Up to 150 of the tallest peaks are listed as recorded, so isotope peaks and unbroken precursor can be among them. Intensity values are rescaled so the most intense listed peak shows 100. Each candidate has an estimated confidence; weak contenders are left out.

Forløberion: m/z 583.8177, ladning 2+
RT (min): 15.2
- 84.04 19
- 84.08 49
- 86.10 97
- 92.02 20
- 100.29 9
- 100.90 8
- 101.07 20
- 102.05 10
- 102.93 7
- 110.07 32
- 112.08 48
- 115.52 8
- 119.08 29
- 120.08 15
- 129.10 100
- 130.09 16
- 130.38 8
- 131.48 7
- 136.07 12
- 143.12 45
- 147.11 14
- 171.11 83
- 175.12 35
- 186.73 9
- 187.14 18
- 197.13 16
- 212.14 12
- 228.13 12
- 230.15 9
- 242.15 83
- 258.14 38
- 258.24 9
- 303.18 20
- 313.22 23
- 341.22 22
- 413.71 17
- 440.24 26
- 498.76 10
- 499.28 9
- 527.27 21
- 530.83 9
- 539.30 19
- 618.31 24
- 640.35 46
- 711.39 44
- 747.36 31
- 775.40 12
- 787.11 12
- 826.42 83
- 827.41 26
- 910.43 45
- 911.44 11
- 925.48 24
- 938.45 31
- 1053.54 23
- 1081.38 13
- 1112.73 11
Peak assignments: 86.10 imm. L/I, 242.15 b(3), 826.42 y(7), 171.11 b(2), 640.35 y(5), 143.12 a(2), 711.39 y(6), 175.12 y(1), 110.07 imm. H, 827.41 y(7) M+1, 440.24 y(3), 925.48 y(8), 1053.54 y(10), 313.22 a(4), 341.22 b(4), 527.27 b(6), 303.18 y(2), 101.07 imm. Q, 84.04 imm. Q-NH3, 539.30 y(4), 413.71 y(7)(2+), 228.13 int. GAV, 498.76 y(9)(2+)
Suggested sequence: LGAVDATVHQR, very high
Modified residues: none | Precursor mass error: +0.4 ppm | Cleavages seen: 10 of 10 | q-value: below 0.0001 | From protein: protein disulfide-isomerase (LOC103523841, A0A3Q0JKU9) | Protein positions: 199-209 | Precursor neutral mass: 1165.621 Da

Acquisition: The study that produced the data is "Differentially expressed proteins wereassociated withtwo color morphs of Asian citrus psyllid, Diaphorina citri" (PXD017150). The sample originates from Diaphorina citri. The digestion used trypsin. Tandem mass spectra were obtained on Q Exactive.